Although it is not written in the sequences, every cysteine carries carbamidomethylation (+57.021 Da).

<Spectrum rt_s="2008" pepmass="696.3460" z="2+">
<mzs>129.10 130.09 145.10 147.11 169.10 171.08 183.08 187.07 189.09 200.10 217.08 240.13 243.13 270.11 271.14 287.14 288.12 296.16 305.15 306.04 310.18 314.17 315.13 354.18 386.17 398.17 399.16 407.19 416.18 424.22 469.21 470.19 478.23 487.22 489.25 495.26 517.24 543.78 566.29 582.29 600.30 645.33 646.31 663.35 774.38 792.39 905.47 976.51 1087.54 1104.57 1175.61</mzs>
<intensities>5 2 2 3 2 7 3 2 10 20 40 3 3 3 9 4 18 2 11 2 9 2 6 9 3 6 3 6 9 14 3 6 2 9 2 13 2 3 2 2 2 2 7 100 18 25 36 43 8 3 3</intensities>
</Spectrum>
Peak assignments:
147.11 → y1
310.18 → y2
424.22 → y3
495.26 → y4
566.29 → y5
663.35 → y6
792.39 → y7
905.47 → y8
976.51 → y9
1104.57 → y10
1175.61 → y11
217.08 → b2
288.12 → b3
416.18 → b4
487.22 → b5
600.30 → b6
129.10 → y1-H2O
130.09 → y1-NH3
407.19 → y3-NH3
478.23 → y4-NH3
774.38 → y7-H2O
1087.54 → y10-NH3
543.78 → y10-H2O(2+)
270.11 → b3-H2O
398.17 → b4-H2O
469.21 → b5-H2O
470.19 → b5-NH3
582.29 → b6-H2O
189.09 → a2
169.10 → internal-PA
187.07 → internal-DA
200.10 → internal-AQ
240.13 → internal-PAA
243.13 → internal-LE
271.14 → internal-AQA
296.16 → internal-ALE-H2O
314.17 → internal-ALE
315.13 → internal-DAQ
354.18 → internal-PAAN
386.17 → internal-DAQA
517.24 → internal-PAANY
ID: TDAQALEPAANYK, almost certain, 99%
Modifications: none | Mass error: +3.3 ppm | Bond coverage: 11 of 12 | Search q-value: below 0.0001 | Protein's organism: Brucella abortus | Order taken from the database: T1-D2

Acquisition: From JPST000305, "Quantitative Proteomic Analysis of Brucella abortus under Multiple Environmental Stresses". The specimen is from Brucella abortus. Sample details: strain: 104-M; material: cells. Digestion enzyme: trypsin. Tandem mass spectra were obtained on Q Exactive.